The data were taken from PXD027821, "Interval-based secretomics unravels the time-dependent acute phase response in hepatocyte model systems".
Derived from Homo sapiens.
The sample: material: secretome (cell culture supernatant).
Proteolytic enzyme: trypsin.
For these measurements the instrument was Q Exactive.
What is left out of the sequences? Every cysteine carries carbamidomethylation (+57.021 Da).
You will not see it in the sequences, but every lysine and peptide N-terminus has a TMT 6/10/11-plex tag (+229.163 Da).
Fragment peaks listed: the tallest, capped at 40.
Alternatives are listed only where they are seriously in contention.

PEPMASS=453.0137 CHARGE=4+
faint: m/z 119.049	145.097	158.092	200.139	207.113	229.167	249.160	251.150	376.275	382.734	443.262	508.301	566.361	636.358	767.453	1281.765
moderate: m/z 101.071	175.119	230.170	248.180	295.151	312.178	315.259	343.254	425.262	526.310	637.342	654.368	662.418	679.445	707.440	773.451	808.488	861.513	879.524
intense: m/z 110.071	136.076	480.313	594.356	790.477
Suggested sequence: IHNLTAYLQTLHR 99%
Calculated monoisotopic mass: 1808.0260 Da; Precursor mass error: -0.2 ppm; Bond coverage: 12 of 12; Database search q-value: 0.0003; Source protein: Vacuolar protein sorting-associated protein 11 homolog (VPS11, Q9H270); Location: 433-445; Stretches of unproven order: none
What each peak is:
mz,ion
175.12,y1
312.18,y2
425.26,y3
526.31,y4
654.37,y5
767.45,y6
343.25,b1
480.31,b2
594.36,b3
707.44,b4
808.49,b5
879.52,b6
158.09,y1-NH3
295.15,y2-NH3
508.30,y4-H2O
636.36,y5-H2O
637.34,y5-NH3
790.48,b5-H2O
861.51,b6-H2O
315.26,a1
566.36,a3
679.45,a4
251.15,internal LH
101.07,Imm-Q
110.07,Imm-H
136.08,Imm-Y
230.17,cleaved tag